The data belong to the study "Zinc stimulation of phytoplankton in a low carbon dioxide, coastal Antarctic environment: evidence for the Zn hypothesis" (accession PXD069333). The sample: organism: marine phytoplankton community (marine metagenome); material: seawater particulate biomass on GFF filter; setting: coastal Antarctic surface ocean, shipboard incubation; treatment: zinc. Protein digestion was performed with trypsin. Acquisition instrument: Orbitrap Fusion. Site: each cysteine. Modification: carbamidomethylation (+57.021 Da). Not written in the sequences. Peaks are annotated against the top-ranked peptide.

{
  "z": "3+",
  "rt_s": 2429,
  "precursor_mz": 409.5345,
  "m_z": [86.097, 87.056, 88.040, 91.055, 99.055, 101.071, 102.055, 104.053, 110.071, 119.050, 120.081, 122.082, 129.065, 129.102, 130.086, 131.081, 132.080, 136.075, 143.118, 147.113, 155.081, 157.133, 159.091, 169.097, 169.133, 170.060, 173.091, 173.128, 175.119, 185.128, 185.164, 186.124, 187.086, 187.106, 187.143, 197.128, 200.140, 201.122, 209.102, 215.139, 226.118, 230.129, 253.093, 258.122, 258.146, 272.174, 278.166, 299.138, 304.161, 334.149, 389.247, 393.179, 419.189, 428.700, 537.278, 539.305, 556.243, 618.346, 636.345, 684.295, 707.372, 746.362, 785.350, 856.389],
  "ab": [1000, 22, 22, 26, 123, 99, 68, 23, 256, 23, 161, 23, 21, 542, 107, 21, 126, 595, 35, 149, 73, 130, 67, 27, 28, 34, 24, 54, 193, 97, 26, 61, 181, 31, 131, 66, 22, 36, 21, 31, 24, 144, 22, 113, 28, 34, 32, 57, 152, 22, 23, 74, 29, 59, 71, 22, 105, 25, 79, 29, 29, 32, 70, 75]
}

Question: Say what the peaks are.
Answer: y1 +R = 175.119, y2 +E = 304.161, y3 +D = 419.189, y4 +H = 556.243, y5 +Q = 684.295, y6 +T = 785.350, y6++ = 393.179, y7 +A = 856.389, y7++ = 428.700, b2 +AW = 258.122, y5-NH3++ = 334.149, a2 = 230.129, L/I immonium = 86.097, D immonium = 88.040, Q immonium = 101.071, E immonium = 102.055, H immonium = 110.071, W immonium = 159.091

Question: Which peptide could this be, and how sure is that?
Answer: AWIATQHDER, 98%

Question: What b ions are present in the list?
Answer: b2.

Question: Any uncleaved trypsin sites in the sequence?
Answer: Count: 0.

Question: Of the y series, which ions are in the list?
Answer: y1, y2, y3, y4, y5, y6 and y7.